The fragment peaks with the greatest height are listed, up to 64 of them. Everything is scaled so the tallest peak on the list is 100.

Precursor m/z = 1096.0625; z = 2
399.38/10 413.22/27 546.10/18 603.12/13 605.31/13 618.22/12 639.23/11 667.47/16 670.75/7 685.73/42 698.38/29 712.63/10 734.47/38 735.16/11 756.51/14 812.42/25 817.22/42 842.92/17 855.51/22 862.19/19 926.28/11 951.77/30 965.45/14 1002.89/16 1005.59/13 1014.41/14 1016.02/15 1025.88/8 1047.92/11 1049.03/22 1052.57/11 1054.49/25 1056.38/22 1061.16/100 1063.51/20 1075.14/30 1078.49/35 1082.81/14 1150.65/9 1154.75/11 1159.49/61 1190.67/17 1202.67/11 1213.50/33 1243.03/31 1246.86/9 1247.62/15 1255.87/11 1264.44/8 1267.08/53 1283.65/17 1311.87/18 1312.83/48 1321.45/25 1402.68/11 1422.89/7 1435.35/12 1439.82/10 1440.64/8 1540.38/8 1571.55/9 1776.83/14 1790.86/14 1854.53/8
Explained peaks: 685.73: y7 | 756.51: y8 +A | 855.51: y9 +V | 1025.88: y11 +VA | 1082.81: y12 +G | 1311.87: y15 +GTA | 1439.82: y16 +Q | 639.23: b5 | 667.47: y7-H2O | 1422.89: y16-NH3 | 734.47: b6-H2O | 735.16: b6-NH3 | 1247.62: b12-H2O | 1440.64: y16 iso1
Proposed sequence: M[+15.9949]FNDDIQGTAGVAVAGLLGAVR
Match confidence: probable
Intensity explained: 18% | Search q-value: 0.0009 | Protein match: Malic enzyme (KP509_22G025900, A0A8T2S3G5) | Protein's organism: Ceratopteris richardii | Measured neutral mass: 2190.110 Da

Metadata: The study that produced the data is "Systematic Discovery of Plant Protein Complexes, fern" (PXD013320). Biological source: Ceratopteris richardii. Recorded for this sample: run type: fraction series; material: frond extract; extract: native extract, size exclusion chromatography. Cleavage enzyme: trypsin. Acquired on Orbitrap Fusion. MS2 resolution: low (0.5 m/z tolerance).